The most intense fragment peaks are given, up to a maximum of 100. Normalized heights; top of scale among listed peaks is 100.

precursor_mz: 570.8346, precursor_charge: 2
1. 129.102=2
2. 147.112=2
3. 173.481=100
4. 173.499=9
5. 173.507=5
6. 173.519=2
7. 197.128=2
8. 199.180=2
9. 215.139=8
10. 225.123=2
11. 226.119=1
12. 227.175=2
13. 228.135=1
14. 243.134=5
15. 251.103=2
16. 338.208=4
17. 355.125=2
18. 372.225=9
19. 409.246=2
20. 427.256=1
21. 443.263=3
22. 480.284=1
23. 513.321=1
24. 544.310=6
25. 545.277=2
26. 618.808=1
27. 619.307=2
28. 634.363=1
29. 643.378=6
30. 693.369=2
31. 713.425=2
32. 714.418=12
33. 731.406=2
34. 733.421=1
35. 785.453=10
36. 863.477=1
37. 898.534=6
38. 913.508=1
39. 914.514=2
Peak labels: 129.102 (y1-H2O+) | 147.112 (y1+) | 215.139 (a2+) | 225.123 (b2-H2O+) | 243.134 (b2+) | 338.208 (b3-H2O+) | 372.225 (y3+) | 409.246 (b4-H2O+) | 427.256 (b4+) | 443.263 (y4+) | 480.284 (b5-H2O+) | 544.310 (y5+) | 643.378 (y6+) | 714.418 (y7+) | 785.453 (y8+) | 898.534 (y9+)
Candidates:
#1 ELLAAVTAPQK (99%)
Modifications: none
Cleavages seen: 8 of 10
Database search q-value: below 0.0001

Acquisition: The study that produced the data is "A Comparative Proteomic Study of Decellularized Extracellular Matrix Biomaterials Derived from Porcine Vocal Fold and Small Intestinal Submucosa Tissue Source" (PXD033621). Species: Sus scrofa. The sample: material: vocal fold; treatment: native (not decellularized). Digestion was done with trypsin. The data come from Orbitrap Fusion.